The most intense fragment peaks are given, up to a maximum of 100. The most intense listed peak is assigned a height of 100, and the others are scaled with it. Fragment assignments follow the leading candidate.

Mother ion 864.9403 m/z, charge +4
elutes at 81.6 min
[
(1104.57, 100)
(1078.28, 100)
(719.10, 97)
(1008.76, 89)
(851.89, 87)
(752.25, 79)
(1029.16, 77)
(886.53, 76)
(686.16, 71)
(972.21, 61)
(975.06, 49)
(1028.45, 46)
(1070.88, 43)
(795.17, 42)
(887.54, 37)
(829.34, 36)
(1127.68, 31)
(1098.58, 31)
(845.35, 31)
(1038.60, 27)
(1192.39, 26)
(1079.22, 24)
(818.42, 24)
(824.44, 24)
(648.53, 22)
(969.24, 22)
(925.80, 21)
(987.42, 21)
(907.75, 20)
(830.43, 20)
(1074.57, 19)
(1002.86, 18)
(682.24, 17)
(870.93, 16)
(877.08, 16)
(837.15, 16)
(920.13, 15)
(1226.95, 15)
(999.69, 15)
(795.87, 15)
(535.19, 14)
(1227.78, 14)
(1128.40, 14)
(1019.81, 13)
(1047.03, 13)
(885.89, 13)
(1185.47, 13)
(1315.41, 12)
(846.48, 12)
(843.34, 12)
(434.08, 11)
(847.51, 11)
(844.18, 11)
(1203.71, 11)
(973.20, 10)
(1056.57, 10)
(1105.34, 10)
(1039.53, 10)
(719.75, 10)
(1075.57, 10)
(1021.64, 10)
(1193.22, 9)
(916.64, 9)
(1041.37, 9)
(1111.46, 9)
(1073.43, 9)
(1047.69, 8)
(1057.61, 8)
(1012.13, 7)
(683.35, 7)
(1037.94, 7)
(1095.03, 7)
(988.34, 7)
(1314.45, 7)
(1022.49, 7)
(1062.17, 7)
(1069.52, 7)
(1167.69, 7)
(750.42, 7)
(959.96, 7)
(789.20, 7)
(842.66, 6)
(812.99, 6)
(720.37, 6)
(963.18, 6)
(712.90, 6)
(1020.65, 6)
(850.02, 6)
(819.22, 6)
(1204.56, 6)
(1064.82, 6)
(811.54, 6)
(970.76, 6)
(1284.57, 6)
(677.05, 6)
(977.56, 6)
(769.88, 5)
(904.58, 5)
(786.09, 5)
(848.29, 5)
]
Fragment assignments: b31+++ (1104.57); b20++ (1078.28); b28+++ (1008.76); b21+++ (752.25); y8 or b8 (886.53); b19+++ (686.16); b18++ (972.21); b27+++ (975.06); b19++ (1028.45); b30+++ or y30+++ (1070.88); b22+++ (795.17); y7 (829.34); b10 or b21++ (1127.68); b22++ (1192.39); b23+++ (824.44); y9 (987.42); b17++ (907.75); y7 isotope (830.43); y10 (1074.57); y6 (682.24); y5 (535.19); b19-H2O++ (1019.81); y11 (1203.71); y10-H2O (1056.57); y10 isotope (1075.57); y6 isotope (683.35); y9 isotope (988.34); b13++ (750.42); y11 isotope (1204.56); y7-H2O (811.54); y12-H2O (1284.57)
Hits:
1. VFAERDPAKLDWASVGAEIVVESTGFFTDATK (prob. 99%)
Molecular formula: C157H238N38O50; Monoisotopic mass: 3455.7249 Da; Precursor mass error: +2.1 ppm; Explained intensity: 51%; Bonds covered: 13 of 31; Protein: Glyceraldehyde-3-phosphate dehydrogenase (GRAN_2785, A0A4Q0T1T0); Position in protein: 74-105; Neutral mass: 3455.732 Da

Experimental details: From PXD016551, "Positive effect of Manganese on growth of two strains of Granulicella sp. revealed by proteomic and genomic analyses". Sampled organism(s): Granulicella sp. The study tests how manganese, the trace element that best enhanced growth, changes the cytosolic proteome of two Acidobacteria strains (Granulicella sp. 5B5 and WH15) isolated from decaying wood. Cultures grown in PSYL5 medium with MnCl2 or without trace elements were harvested at day 4 in triplicate, and protein lanes were cut into gel slices for LC-MS/MS. Conditions of this sample: strain: WH15; genome: CP042596; material: cells (cytosolic protein extract); time: day 4 of growth; medium: PSYL5 medium. The sample was digested using trypsin. How were the spectra acquired? On LTQ Orbitrap Velos, using CID. MS2 resolution: low (0.5 m/z tolerance).